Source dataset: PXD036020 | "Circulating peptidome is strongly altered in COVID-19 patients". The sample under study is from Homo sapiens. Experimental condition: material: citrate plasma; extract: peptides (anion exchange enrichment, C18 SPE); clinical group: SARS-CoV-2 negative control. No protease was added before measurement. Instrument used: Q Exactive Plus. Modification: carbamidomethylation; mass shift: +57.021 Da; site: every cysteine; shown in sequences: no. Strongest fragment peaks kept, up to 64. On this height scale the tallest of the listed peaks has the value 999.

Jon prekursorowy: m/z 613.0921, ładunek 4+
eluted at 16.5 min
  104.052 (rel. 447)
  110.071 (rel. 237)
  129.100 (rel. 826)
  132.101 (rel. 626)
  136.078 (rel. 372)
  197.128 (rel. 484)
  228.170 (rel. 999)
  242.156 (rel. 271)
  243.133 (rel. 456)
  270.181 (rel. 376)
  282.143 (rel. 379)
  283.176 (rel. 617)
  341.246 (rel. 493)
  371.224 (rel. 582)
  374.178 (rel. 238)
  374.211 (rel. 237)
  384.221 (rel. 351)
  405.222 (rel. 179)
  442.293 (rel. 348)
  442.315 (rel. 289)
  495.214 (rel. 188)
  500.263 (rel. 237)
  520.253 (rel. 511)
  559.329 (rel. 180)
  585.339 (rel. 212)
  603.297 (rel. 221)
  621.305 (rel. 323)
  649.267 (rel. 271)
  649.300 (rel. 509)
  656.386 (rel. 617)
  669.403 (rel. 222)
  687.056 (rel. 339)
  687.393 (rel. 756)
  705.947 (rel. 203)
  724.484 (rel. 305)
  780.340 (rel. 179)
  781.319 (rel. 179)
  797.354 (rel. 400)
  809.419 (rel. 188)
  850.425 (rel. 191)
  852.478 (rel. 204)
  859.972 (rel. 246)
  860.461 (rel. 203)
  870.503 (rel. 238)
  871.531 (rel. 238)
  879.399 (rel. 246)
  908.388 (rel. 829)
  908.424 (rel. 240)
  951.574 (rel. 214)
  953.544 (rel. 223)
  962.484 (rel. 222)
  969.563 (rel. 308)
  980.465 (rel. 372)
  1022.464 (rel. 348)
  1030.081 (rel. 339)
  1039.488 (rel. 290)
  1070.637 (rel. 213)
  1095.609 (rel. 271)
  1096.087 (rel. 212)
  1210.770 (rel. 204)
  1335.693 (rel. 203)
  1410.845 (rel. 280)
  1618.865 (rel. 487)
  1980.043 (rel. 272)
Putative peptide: VKITPGKPYILTVPGHLDEMQL
Posterior probability: 90%
Chemical formula: C113H185N27O31S; Calculated mass: 2448.3451 Da; Precursor mass error: -2.3 ppm; Explained intensity: 40%; Backbone bonds with an ion: 9 of 21; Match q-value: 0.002; Precursor neutral mass: 2448.339 Da; Order taken from the database: V1-K2, I3-P5, G6-K7, P8-L11, T12-V13, P14-D18
Ion assignments: 132.101 y(1)+, 520.253 y(4)+, 1039.488 y(9)+, 228.170 b(2)+, 270.181 b(5)++, 724.484 b(7)+, 1210.770 b(11)+, 1410.845 b(13)+, 705.947 b(13)++, 1030.081 b(19)++, 687.056 b(19)+++, 1095.609 b(20)++, 243.133 y(2)-NH3+, 374.178 y(3)-NH3+, 1022.464 y(9)-NH3+, 283.176 int PGK, 384.221 int TPGK, 405.222 int PGHL, 104.052 immonium M, 110.071 immonium H, 136.078 immonium Y, 687.393 b(19)+++ M+1